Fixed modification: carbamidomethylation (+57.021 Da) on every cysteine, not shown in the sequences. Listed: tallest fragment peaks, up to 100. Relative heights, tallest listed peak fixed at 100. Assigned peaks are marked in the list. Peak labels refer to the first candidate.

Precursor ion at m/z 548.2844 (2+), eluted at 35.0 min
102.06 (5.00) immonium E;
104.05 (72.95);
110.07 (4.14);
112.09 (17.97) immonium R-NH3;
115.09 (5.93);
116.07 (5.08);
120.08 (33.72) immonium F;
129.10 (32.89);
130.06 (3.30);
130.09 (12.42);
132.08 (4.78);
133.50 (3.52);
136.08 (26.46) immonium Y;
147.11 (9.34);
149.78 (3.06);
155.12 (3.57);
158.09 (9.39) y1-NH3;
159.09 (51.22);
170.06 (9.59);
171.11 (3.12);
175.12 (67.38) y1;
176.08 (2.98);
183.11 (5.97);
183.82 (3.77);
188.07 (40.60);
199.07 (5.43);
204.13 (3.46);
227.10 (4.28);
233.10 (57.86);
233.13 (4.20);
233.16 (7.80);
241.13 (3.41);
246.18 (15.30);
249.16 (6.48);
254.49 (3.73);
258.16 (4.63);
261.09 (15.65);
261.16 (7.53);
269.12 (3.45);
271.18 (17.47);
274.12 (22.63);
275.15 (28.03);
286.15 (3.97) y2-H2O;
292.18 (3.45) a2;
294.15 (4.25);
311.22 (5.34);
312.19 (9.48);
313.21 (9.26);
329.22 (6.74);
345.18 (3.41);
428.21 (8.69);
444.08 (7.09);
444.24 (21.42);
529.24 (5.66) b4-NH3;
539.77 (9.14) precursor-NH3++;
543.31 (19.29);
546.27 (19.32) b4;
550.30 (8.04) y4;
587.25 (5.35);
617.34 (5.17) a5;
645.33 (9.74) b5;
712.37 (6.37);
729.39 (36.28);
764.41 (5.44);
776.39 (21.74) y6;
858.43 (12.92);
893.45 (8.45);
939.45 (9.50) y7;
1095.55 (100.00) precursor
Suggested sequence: RYPEVFER
Reliability: high, 98%
PTMs: none | Monoisotopic mass: 1094.5509 Da | Precursor mass error: +3.1 ppm | Share of listed intensity explained: 35% | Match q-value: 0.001 | Measured neutral mass: 1094.554 Da | Order not shown by the fragments: P3-E4, F6-E7

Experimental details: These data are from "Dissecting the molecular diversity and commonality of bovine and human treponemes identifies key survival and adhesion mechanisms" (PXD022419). Digest: trypsin. Tandem mass spectra were obtained on Q Exactive.